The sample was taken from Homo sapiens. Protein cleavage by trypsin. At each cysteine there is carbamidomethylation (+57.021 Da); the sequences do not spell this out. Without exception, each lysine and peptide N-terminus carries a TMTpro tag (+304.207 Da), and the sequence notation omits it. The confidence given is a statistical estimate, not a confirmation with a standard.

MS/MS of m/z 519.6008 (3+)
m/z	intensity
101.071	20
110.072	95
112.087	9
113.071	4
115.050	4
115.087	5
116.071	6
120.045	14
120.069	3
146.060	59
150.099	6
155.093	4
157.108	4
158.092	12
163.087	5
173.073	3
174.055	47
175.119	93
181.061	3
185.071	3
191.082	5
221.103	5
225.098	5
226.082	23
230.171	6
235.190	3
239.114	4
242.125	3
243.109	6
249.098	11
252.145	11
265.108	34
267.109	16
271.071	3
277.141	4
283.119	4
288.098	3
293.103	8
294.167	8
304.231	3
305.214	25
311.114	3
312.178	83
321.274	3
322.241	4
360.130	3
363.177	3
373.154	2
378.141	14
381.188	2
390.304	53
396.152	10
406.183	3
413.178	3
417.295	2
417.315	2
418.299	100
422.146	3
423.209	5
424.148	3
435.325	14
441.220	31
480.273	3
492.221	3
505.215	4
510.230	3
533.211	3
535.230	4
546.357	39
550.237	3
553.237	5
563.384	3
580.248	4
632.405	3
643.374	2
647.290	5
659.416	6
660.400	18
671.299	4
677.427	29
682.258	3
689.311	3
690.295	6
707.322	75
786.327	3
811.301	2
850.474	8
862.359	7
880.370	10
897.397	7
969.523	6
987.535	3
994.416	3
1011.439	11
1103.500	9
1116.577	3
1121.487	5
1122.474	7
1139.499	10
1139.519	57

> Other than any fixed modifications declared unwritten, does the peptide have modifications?
Yes, modified as follows: oxidation to kynurenine on W4.

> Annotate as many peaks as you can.
* 175.119 = y1
* 312.178 = y2
* 441.220 = y3
* 707.322 = y5
* 897.397 = y6
* 1011.439 = y7
* 1139.499 = y8
* 418.299 = b1
* 546.357 = b2
* 660.400 = b3
* 850.474 = b4
* 987.535 = b5
* 1116.577 = b6
* 157.108 = y1-H2O
* 158.092 = y1-NH3
* 294.167 = y2-H2O
* 423.209 = y3-H2O
* 553.237 = y4-NH3
* 689.311 = y5-H2O
* 690.295 = y5-NH3
* 880.370 = y6-NH3
* 994.416 = y7-NH3
* 1121.487 = y8-H2O
* 1122.474 = y8-NH3
* 643.374 = b3-NH3
* 969.523 = b5-H2O
* 390.304 = a1
* 632.405 = a3
* 239.114 = int HE-CO
* 243.109 = int QN
* 249.098 = int HE-H2O
* 267.109 = int HE
* 378.141 = int HEE-H2O
* 396.152 = int HEE
* 533.211 = int HEEH
* 101.071 = imm. Q
* 110.072 = imm. H
* 112.087 = imm. R-NH3
* 305.214 = whole tag

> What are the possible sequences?
IQNW[Trp->Kynurenin]HEEHR, 90%

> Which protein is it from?
Radixin (RDX, P35241), residues 172 to 180.